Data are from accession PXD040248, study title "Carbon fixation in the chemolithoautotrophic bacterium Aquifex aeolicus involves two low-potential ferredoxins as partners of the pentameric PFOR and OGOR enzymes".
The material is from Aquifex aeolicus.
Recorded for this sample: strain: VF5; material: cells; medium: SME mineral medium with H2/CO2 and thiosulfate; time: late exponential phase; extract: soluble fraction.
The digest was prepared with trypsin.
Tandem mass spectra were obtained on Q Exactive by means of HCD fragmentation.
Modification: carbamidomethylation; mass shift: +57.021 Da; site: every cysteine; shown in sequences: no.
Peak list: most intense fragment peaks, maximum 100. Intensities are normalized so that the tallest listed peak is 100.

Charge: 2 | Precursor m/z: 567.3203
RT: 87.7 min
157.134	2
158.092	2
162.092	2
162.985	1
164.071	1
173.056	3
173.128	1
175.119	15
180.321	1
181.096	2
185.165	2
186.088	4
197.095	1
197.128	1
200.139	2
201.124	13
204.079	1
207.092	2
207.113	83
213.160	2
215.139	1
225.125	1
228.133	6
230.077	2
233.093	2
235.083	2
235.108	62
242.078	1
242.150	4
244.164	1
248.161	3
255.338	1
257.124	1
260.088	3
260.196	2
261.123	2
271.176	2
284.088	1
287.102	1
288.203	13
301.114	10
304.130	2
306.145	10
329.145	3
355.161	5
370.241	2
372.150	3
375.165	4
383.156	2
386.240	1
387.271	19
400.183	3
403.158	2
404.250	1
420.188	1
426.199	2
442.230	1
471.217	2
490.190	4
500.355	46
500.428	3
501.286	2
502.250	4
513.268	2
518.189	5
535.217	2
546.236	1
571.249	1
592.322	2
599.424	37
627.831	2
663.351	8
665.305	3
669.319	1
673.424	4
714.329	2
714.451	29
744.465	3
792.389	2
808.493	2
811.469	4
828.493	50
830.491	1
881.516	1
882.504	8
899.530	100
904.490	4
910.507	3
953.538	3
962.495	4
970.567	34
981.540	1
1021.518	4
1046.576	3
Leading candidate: YAANDVIVLR, near certain, 99%
Elemental formula: C51H84N14O15 | Theoretical neutral mass: 1132.6241 Da | Precursor mass error: +1.8 ppm | Share of listed intensity explained: 79% | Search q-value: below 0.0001 | Source protein: DNA polymerase I (polA, O67779) | Measured neutral mass: 1132.626 Da
Explained peaks: y1 = 175.119 | y2 = 288.203 | y3 = 387.271 | y4 = 500.355 | y5 = 599.424 | y6 = 714.451 | y7 = 828.493 | y8 = 899.530 | y9 = 970.567 | b2 = 235.108 | b3 = 306.145 | b4 = 420.188 | b5 = 535.217 | y1-NH3 = 158.092 | y2-NH3 = 271.176 | y3-NH3 = 370.241 | y7-NH3 = 811.469 | y8-H2O = 881.516 | y8-NH3 = 882.504 | y9-NH3 = 953.538 | b4-NH3 = 403.158 | b5-NH3 = 518.189 | a2 = 207.113 | internal VI-CO = 185.165 | internal AN = 186.088 | internal VI = 213.160 | internal ND = 230.077 | internal AAN = 257.124 | internal AND = 301.114 | internal NDV = 329.145 | internal AAND = 372.150 | internal ANDV = 400.183 | internal NDVI = 442.230